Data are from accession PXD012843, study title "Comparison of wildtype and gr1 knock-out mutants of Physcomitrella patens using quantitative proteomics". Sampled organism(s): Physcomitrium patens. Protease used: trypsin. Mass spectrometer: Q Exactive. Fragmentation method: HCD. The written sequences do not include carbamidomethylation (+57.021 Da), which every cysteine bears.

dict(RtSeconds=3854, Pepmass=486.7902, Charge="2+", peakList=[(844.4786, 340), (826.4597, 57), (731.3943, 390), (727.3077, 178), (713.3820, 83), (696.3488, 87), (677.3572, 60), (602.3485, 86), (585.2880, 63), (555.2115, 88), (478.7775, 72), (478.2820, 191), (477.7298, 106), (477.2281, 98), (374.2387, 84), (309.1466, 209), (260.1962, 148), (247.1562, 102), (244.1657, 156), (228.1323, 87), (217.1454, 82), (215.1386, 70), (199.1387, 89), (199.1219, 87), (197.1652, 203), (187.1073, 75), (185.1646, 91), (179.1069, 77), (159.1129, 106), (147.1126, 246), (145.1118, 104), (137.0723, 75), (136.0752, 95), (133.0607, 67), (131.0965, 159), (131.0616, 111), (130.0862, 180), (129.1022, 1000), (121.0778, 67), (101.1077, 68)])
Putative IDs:
  KIEDLNLK | 99%
Modifications: none | Molecular formula: C43H77N11O14 | Explained intensity: 54% | Bonds covered: 7 of 7 | Precursor neutral mass: 971.566 Da
Peaks accounted for: 147.11 (y1 +K); 260.20 (y2 +L); 374.24 (y3 +N); 244.17 (y4 2+ +L); 602.35 (y5 +D); 731.39 (y6 +E); 844.48 (y7 +I); 713.38 (b6); 826.46 (b7 +L); 129.10 (y1-H2O); 130.09 (y1-NH3); 696.35 (b6-NH3); 101.11 (a1); 478.28 (precursor-NH3 2+)